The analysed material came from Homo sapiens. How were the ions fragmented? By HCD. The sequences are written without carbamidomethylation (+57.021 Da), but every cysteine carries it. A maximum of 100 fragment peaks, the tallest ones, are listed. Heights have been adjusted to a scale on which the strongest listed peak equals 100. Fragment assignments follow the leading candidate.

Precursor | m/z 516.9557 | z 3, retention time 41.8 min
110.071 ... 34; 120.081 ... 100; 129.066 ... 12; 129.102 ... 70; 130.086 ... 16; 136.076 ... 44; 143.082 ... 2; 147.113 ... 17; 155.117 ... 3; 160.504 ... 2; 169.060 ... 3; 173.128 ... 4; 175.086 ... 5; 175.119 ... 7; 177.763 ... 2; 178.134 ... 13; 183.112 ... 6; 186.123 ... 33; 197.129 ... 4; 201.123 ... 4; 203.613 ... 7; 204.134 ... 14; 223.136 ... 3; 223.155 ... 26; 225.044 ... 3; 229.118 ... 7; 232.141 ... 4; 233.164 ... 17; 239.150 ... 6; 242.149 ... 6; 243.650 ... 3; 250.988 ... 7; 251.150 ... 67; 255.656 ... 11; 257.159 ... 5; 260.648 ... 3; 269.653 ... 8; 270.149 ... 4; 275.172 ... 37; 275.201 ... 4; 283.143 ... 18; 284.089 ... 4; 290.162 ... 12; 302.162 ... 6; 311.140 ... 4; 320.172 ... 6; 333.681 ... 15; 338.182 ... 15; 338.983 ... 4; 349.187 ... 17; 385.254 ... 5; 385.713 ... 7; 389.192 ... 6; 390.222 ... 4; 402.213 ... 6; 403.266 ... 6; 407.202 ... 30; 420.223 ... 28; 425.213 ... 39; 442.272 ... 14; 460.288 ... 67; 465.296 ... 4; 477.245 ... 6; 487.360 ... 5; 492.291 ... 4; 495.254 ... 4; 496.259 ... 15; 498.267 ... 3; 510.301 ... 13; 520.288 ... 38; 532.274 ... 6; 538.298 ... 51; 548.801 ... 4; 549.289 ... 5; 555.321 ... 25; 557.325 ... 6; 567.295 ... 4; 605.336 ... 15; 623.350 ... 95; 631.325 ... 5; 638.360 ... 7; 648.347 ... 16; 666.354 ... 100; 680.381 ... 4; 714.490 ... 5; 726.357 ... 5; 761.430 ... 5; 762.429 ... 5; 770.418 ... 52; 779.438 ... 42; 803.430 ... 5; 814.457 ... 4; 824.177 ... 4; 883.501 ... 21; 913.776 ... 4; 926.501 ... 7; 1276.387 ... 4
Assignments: 275.172 [y2 +KQ]; 403.266 [y3 +K]; 460.288 [y4 +G]; 623.350 [y5 +Y]; 770.418 [y6 +F]; 385.713 [y6²⁺]; 883.501 [y7 +L]; 251.150 [b2 +HL]; 338.182 [b3 +S]; 425.213 [b4 +S]; 538.298 [b5 +L]; 269.653 [b5²⁺]; 666.354 [b6 +Q]; 333.681 [b6²⁺]; 779.438 [b7 +L]; 390.222 [b7²⁺]; 926.501 [b8 +F]; 129.066 [y1-H2O]; 257.159 [y2-H2O]; 385.254 [y3-H2O]; 320.172 [b3-H2O]; 407.202 [b4-H2O]; 520.288 [b5-H2O]; 260.648 [b5-H2O²⁺]; 648.347 [b6-H2O]; 761.430 [b7-H2O]; 223.155 [a2]; 510.301 [a5]; 638.360 [a6]; 173.128 [int(LS-CO)]; 183.112 [int(LS-H2O)]; 186.123 [int(GK)]; 201.123 [int(LS)]; 242.149 [int(LQ)]; 283.143 [int(FY-CO)]; 311.140 [int(FY)]; 349.187 [int(YGK)]; 110.071 [imm H]; 120.081 [imm F]; 136.076 [imm Y]
Possible identities:
1) HLSSLQLFYGKKQ, very high, 99%
Chemical formula: C72H113N19O19
Theoretical neutral mass: 1547.8460 Da
Intensity explained: 70%
Organism: Homo sapiens
Precursor neutral mass: 1547.845 Da